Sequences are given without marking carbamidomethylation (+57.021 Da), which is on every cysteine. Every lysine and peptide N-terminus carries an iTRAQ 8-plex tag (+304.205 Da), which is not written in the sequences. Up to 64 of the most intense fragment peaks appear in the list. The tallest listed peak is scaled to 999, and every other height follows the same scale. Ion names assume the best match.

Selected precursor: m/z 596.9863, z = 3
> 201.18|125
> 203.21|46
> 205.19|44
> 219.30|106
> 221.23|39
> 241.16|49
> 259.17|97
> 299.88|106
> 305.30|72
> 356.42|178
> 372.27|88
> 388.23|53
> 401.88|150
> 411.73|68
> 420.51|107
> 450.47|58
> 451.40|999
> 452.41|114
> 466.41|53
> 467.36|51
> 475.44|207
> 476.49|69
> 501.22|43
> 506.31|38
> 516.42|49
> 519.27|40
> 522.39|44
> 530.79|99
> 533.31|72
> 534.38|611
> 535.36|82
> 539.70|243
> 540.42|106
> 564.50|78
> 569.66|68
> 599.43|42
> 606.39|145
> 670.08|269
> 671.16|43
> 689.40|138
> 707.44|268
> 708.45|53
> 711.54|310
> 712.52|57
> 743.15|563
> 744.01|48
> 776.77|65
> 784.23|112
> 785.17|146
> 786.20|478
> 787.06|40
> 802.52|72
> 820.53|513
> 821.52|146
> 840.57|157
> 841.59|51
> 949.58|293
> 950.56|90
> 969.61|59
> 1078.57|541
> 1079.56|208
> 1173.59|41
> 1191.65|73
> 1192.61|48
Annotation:
* 451.40 = y1
* 299.88 = y2²⁺
* 711.54 = y3
* 356.42 = y3²⁺
* 840.57 = y4
* 969.61 = y5
* 606.39 = b3
* 707.44 = b4
* 820.53 = b5
* 949.58 = b6
* 475.44 = b6²⁺
* 1078.57 = b7
* 539.70 = b7²⁺
* 1191.65 = b8
* 670.08 = b9²⁺
* 689.40 = b4-H2O
* 802.52 = b5-H2O
* 401.88 = b5-H2O²⁺
* 466.41 = b6-H2O²⁺
* 530.79 = b7-H2O²⁺
* 452.41 = y1 iso1
* 708.45 = b4 iso1
* 712.52 = y3 iso1
* 821.52 = b5 iso1
* 841.59 = y4 iso1
* 950.56 = b6 iso1
* 1079.56 = b7 iso1
* 1192.61 = b8 iso1
Assignment: DGETLEELM(ox)K
Probability: 99%
Other contenders: none close
Modified residues: oxidation on M9 | Molecular formula: C62[13C]14H129N17[15N]2O27S | Calculated monoisotopic mass: 1787.9436 Da | Precursor mass error: -3.7 ppm | Share of listed intensity explained: 59% | Source protein: Plastin-3 (Pls3, Q63598) | Measured neutral mass: 1787.937 Da | Residues the ladder does not order: D1-E3

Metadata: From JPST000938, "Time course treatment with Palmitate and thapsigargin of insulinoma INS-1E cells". The sample derives from Rattus rattus. Sample details: material: INS-1E insulinoma cells; strain: INS-1E. The proteins underwent trypsin digestion. Mass spectrometer LTQ Orbitrap Velos, fragmentation CID. Fragment tolerance: 0.5 m/z.